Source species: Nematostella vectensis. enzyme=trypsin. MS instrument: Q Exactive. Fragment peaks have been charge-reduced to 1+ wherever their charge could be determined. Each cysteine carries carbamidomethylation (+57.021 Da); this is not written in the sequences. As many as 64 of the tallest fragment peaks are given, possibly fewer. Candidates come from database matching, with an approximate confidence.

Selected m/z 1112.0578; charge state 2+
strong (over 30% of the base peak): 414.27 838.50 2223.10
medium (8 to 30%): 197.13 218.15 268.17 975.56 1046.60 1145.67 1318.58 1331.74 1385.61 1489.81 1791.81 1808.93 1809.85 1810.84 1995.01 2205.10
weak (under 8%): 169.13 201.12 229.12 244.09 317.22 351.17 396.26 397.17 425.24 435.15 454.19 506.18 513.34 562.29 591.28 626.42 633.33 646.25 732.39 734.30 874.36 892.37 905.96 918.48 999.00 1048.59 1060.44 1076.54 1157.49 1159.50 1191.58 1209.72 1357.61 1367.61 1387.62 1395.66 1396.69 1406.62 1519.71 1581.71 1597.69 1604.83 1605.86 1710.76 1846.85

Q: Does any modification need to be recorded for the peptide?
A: No, nothing to report.

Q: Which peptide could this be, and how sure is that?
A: EVADGFDGTWVAHPDLVPVAK, probability 99%

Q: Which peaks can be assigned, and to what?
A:
- 169.13: int. VP-CO
- 197.13: int. VP
- 201.12: a2
- 218.15: y2
- 229.12: b2
- 244.09: int. ADG
- 268.17: int. PVA
- 317.22: y3
- 397.17: b4-H2O
- 414.27: y4
- 425.24: int. PDLV
- 435.15: int. DGFD
- 454.19: b5-H2O
- 513.34: y5
- 626.42: y6
- 734.30: b7
- 838.50: y8
- 874.36: b9-H2O
- 892.37: b9
- 975.56: y9
- 1046.60: y10
- 1060.44: b10-H2O
- 1145.67: y11
- 1159.50: b11-H2O
- 1331.74: y12
- 1357.61: a13
- 1367.61: b13-H2O
- 1385.61: b13
- 1489.81: y14
- 1597.69: b15
- 1604.83: y15
- 1710.76: b16
- 1808.93: y17
- 1809.85: b17
- 1995.01: y19
- 2223.10: p

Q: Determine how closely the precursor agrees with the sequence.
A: The theoretical value, m/z 1112.0577, yields a relative error of +0.1 ppm.